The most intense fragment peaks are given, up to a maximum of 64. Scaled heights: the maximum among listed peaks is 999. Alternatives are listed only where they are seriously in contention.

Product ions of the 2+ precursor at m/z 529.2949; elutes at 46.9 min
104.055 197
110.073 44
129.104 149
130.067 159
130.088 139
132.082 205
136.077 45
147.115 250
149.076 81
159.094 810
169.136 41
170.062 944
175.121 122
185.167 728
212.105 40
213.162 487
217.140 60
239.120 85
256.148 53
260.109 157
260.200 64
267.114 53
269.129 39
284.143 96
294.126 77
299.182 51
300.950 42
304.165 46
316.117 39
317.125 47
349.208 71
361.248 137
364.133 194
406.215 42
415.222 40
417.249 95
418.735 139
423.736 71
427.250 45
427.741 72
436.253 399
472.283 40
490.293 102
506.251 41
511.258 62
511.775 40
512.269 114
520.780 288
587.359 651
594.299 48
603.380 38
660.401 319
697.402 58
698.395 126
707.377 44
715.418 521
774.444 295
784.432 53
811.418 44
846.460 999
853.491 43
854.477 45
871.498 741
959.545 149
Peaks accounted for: 129.104 y1-H2O; 130.088 y1-NH3; 147.115 y1; 159.094 W immonium; 256.148 a2; 260.200 y2; 269.129 internal-PNG; 284.143 b2; 361.248 y3; 427.250 y8-H2O²⁺; 427.741 y8-NH3²⁺; 436.253 y8²⁺; 472.283 y4-H2O; 490.293 y4; 511.258 internal-PNGLE; 520.780 p-NH3²⁺; 603.380 y5; 660.401 y6; 774.444 y7; 853.491 y8-H2O; 854.477 y8-NH3; 871.498 y8
Peptide candidates: {"WPNGLETIK": "99%"}
Modifications: none; Formula: C49H76N12O14; Error: +14.0 ppm; Backbone bonds with an ion: 8 of 8; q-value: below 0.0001; Order taken from the database: none
Looks chimeric with: VLMQGIIER/2 at m/z 529.81, with 175.121 y1; 213.162 b2; 304.165 y2; 417.249 y3; 587.359 y5; 715.418 y6; 846.460 y7; 959.545 y8

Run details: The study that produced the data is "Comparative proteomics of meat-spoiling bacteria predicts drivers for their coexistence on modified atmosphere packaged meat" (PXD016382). The protein sample was treated with trypsin for digestion. Spectra were recorded on Q Exactive HF-X using HCD fragmentation.